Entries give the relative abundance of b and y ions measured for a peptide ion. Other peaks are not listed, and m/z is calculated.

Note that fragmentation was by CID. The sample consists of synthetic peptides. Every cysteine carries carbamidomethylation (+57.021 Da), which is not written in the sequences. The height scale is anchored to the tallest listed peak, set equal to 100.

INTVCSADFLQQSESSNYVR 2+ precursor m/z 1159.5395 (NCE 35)
329.182[1] "b3" | 428.250[2] "b4" |
437.251[15] "y3" | 551.294[16] "y4" |
588.281[3] "b5" | 599.278[2] "y10(2+)" |
638.326[22] "y5" | 675.313[2] "b6" |
725.358[70] "y6" | 729.355[6] "y12(2+)" |
746.350[3] "b7" | 786.868[1] "y13(2+)" |
822.387[5] "y14(2+)" | 854.400[29] "y7" |
861.377[17] "b8" | 865.903[3] "y15(2+)" |
941.432[94] "y8" | 945.918[22] "y16(2+)" |
995.452[14] "y17(2+)" | 1008.445[14] "b9" |
1045.976[26] "y18(2+)" | 1069.491[66] "y9" |
1102.997[22] "y19(2+)" | 1121.530[26] "b10" |
1197.549[100] "y10" | 1249.588[17] "b11" |
1310.634[60] "y11" | 1377.647[29] "b12" |
1457.702[49] "y12" | 1464.679[9] "b13" |
1572.729[40] "y13" | 1593.721[15] "b14" |
1643.766[16] "y14" | 1680.753[5] "b15" |
1730.798[23] "y15" | 1767.785[3] "b16" |
1881.828[4] "b17" | 1890.829[31] "y16"

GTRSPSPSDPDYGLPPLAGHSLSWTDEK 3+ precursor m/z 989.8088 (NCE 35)
492.230[1] "y4" | 586.294[2] "b6" |
615.791[1] "y11(2+)" | 659.289[5] "b13(2+)" |
672.333[1] "y12(2+)" | 678.309[2] "y5" |
715.831[11] "b14(2+)" | 720.859[6] "y13(2+)" |
764.357[2] "b15(2+)" | 765.341[3] "y6" |
769.386[100] "y14(2+)" | 770.379[21] "b8" |
812.884[1] "b16(2+)" | 825.928[2] "y15(2+)" |
854.439[3] "y16(2+)" | 869.426[4] "b17(2+)" |
878.425[2] "y7" | 885.406[41] "b9" |
904.944[6] "b18(2+)" | 933.455[2] "b19(2+)" |
935.970[18] "y17(2+)" | 965.457[6] "y8" |
1001.984[1] "b20(2+)" | 1042.010[41] "y19(2+)" |
1045.500[2] "b21(2+)" | 1097.486[11] "b11" |
1099.524[2] "y20(2+)" | 1102.516[4] "y9" |
1143.040[1] "y21(2+)" | 1145.559[3] "b23(2+)" |
1159.538[9] "y10" | 1191.566[2] "y22(2+)" |
1230.575[6] "y11" | 1238.598[3] "b24(2+)" |
1260.549[1] "b12" | 1283.608[2] "y24(2+)" |
1289.122[2] "b25(2+)" | 1317.571[3] "b13" |
1343.659[2] "y12" | 1346.635[16] "b26(2+)" |
1411.157[2] "b27(2+)" | 1430.655[35] "b14" |
1440.712[6] "y13" | 1537.765[23] "y14"

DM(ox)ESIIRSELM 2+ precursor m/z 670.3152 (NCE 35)
263.070[23] "b2" | 392.112[9] "b3" |
431.247[2] "y7(2+)" | 474.726[15] "b8(2+)" |
479.144[12] "b4" | 539.284[47] "y9(2+)" |
592.228[14] "b5" | 595.790[100] "b10(2+)" |
612.802[19] "y10(2+)" | 635.318[44] "y5" |
705.312[15] "b6" | 748.402[37] "y6" |
861.413[31] "b7" | 948.445[19] "b8" |
1077.488[67] "b9" | 1190.572[21] "b10"

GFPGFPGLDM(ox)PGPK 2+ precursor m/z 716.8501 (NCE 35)
302.150[1] "b3" | 464.234[1] "y9(2+)" |
506.240[17] "b5" | 545.275[1] "y5" |
614.805[100] "y12(2+)" | 660.302[1] "y6" |
927.460[32] "y9"

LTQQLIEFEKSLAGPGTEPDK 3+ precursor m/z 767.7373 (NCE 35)
359.193[12] "y3" | 372.182[14] "y7(2+)" |
400.693[9] "y8(2+)" | 436.211[8] "y9(2+)" |
471.256[3] "b4" | 488.235[3] "y4" |
492.753[3] "y10(2+)" | 536.269[1] "y11(2+)" |
584.340[18] "b5" | 589.283[6] "y5" |
600.317[8] "y12(2+)" | 646.304[5] "y6" |
659.356[18] "b11(2+)" | 664.838[7] "y13(2+)" |
697.424[20] "b6" | 715.898[11] "b12(2+)" |
738.372[18] "y14(2+)" | 743.357[68] "y7" |
751.417[37] "b13(2+)" | 779.927[5] "b14(2+)" |
800.378[95] "y8" | 802.894[41] "y15(2+)" |
826.467[7] "b7" | 828.454[1] "b15(2+)" |
856.965[2] "b16(2+)" | 859.436[54] "y16(2+)" |
871.416[100] "y9" | 907.488[2] "b17(2+)" |
915.978[29] "y17(2+)" | 972.010[15] "b18(2+)" |
973.535[6] "b8" | 980.007[41] "y18(2+)" |
984.500[6] "y10" | 1020.536[1] "b19(2+)" |
1044.036[55] "y19(2+)" | 1071.532[13] "y11" |
1078.050[4] "b20(2+)" | 1094.560[4] "y20(2+)" |
1102.578[8] "b9" | 1199.627[2] "y12" |
1230.673[2] "b10" | 1317.705[4] "b11" |
1430.789[5] "b12" | 1501.826[4] "b13" |
1558.848[3] "b14"

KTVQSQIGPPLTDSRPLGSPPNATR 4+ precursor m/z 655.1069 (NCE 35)
328.180[3] "y6(2+)" | 329.218[2] "b3" |
393.229[1] "b7(2+)" | 421.740[5] "b8(2+)" |
457.277[2] "b4" | 461.247[3] "y4" |
470.267[7] "b9(2+)" | 518.793[1] "b10(2+)" |
544.309[1] "b5" | 558.299[2] "y5" |
560.301[3] "y16(3+)" | 575.335[3] "b11(2+)" |
592.651[100] "y17(3+)" | 611.659[21] "y18(3+)" |
625.859[3] "b12(2+)" | 626.841[9] "y12(2+)" |
672.367[6] "b6" | 683.372[1] "b13(2+)" |
684.355[4] "y13(2+)" | 692.039[1] "y20(3+)" |
721.050[4] "y21(3+)" | 734.879[21] "y14(2+)" |
763.736[2] "y22(3+)" | 785.452[9] "b7" |
791.421[3] "y15(2+)" | 796.759[1] "y23(3+)" |
804.939[1] "b15(2+)" | 839.947[55] "y16(2+)" |
842.473[28] "b8" | 888.474[22] "y17(2+)" |
916.984[17] "y18(2+)" | 973.526[4] "y19(2+)" |
982.034[4] "b19(2+)"

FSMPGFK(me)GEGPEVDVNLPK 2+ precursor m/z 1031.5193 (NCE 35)
357.250[4] "y3" | 463.201[1] "b4" |
471.293[7] "y4" | 498.236[2] "b9(2+)" |
520.222[2] "b5" | 534.290[1] "y10(2+)" |
570.361[31] "y5" | 575.273[3] "b11(2+)" |
639.795[4] "b12(2+)" | 667.291[1] "b6" |
685.388[10] "y6" | 689.329[4] "b13(2+)" |
698.378[4] "y13(2+)" | 746.842[5] "b14(2+)" |
771.912[5] "y14(2+)" | 784.456[11] "y7" |
796.377[2] "b15(2+)" | 800.422[1] "y15(2+)" |
809.401[3] "b7" | 848.949[100] "y16(2+)" |
853.398[7] "b16(2+)" | 866.423[4] "b8" |
909.940[25] "b17(2+)" | 913.499[9] "y8" |
914.469[27] "y17(2+)" | 957.985[6] "y18(2+)" |
958.467[6] "b18(2+)" | 995.466[33] "b9" |
1010.552[20] "y9" | 1052.487[4] "b10" |
1067.573[27] "y10" | 1196.616[2] "y11" |
1253.637[31] "y12" | 1278.582[13] "b12" |
1377.651[16] "b13" | 1395.748[10] "y13" |
1492.678[44] "b14" | 1542.816[2] "y14" |
1591.746[11] "b15" | 1599.838[1] "y15" |
1696.891[3] "y16" | 1705.789[11] "b16" |
1818.873[39] "b17"

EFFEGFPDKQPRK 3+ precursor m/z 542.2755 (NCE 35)
200.637[1] "y3(2+)" | 277.118[36] "b2" |
328.714[52] "y5(2+)" | 386.227[3] "y6(2+)" |
400.267[15] "y3" | 424.187[2] "b3" |
434.754[95] "y7(2+)" | 508.288[18] "y8(2+)" |
528.325[18] "y4" | 536.799[52] "y9(2+)" |
549.251[1] "b9(2+)" | 553.229[2] "b4" |
601.320[70] "y10(2+)" | 610.251[2] "b5" |
656.420[8] "y5" | 674.854[100] "y11(2+)" |
739.857[18] "b12(2+)" | 748.388[2] "y12(2+)" |
757.319[2] "b6" | 771.447[2] "y6" |
868.500[3] "y7"

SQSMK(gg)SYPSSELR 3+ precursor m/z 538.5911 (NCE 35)
175.119[1] "y1" | 216.098[13] "b2" |
288.203[6] "y2" | 303.130[3] "b3" |
344.685[97] "y6(2+)" | 417.246[6] "y3" |
426.217[14] "y7(2+)" | 434.170[6] "b4" |
463.705[22] "b7(2+)" | 469.733[2] "y8(2+)" |
504.278[12] "y4" | 512.232[10] "b8(2+)" |
555.748[1] "b9(2+)" | 590.801[5] "y9(2+)" |
591.310[21] "y5" | 599.264[2] "b10(2+)" |
656.322[10] "y10(2+)" | 663.785[2] "b11(2+)" |
676.308[6] "b5" | 688.362[100] "y6" |
699.838[54] "y11(2+)" | 763.340[6] "b6" |
851.426[2] "y7" | 926.404[24] "b7" |
938.458[2] "y8"

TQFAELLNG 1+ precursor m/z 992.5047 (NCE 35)
416.250[2] "y4" | 448.219[1] "b4" |
545.293[4] "y5" | 577.262[9] "b5" |
616.330[3] "y6" | 690.346[42] "b6" |
763.398[12] "y7" | 803.430[100] "b7" |
917.473[53] "b8"

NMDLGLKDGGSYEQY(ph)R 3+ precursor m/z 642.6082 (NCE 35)
246.091[9] "b2" | 338.129[2] "y4(2+)" |
361.118[8] "b3" | 418.149[2] "y2" |
419.660[4] "y5(2+)" | 444.218[2] "b8(2+)" |
463.176[2] "y6(2+)" | 472.729[5] "b9(2+)" |
474.202[7] "b4" | 491.687[1] "y7(2+)" |
501.240[2] "b10(2+)" | 520.198[4] "y8(2+)" |
531.223[4] "b5" | 544.756[4] "b11(2+)" |
546.207[7] "y3" | 577.711[7] "y9(2+)" |
626.287[12] "b12(2+)" | 675.250[6] "y4" |
690.809[4] "b13(2+)" | 698.301[8] "y11(2+)" |
726.811[42] "y12(2+)" | 754.838[3] "b14(2+)" |
772.402[1] "b7" | 783.353[25] "y13(2+)" |
838.313[6] "y5" | 840.867[100] "y14(2+)" |
876.353[3] "b15(2+)" | 887.429[2] "b8" |
906.387[3] "y15(2+)" | 925.345[2] "y6" |
944.451[1] "b9" | 982.367[1] "y7" |
1039.388[2] "y8" | 1088.504[2] "b11" |
1154.415[1] "y9"